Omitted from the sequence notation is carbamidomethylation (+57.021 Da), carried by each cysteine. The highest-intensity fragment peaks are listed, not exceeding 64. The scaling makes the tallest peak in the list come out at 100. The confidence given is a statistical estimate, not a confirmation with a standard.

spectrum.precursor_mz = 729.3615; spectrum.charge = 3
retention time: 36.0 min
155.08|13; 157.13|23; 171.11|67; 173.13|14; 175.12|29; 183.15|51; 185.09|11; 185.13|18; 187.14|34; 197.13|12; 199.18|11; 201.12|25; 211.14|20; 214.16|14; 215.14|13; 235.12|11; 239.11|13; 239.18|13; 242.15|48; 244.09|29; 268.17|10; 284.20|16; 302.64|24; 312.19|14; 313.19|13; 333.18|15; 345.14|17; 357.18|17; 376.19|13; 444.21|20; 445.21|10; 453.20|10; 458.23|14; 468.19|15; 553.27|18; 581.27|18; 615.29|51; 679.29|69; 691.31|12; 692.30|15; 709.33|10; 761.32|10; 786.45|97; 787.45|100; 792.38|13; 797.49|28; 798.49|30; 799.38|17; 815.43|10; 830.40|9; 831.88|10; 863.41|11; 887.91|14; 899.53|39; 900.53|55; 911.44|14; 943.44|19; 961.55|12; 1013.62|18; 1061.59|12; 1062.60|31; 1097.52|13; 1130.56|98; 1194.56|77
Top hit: VAIQLNDTHPSFAIPEM[Oxidation]MR - low, 50%; else VAIQLNDTHPSFAIPEMM[Oxidation]R - low, 45%
From protein: Alpha-1,4 glucan phosphorylase (EmuJ_000501600, A0A068Y3L6)
Protein's organism: Echinococcus multilocularis
Ions assigned (first sequence): y1 175.12; y3 453.20; y5 679.29; y6 792.38; y7 863.41; y9 1097.52; y10 1194.56; y15++ 887.91; b2 171.11; b3 284.20; y5-CH4SO 615.29; y10-CH4SO 1130.56; y16-NH3++ 943.44; AIQ internal 313.19; LNDT internal 444.21; NDTH internal 468.19

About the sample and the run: Taxonomy: Echinococcus multilocularis. Recorded for this sample: material: metacestode vesicle tissue; method: nanoLC C18, Q Exactive, data-dependent label-free. enzyme=trypsin. The method of fragmentation was HCD.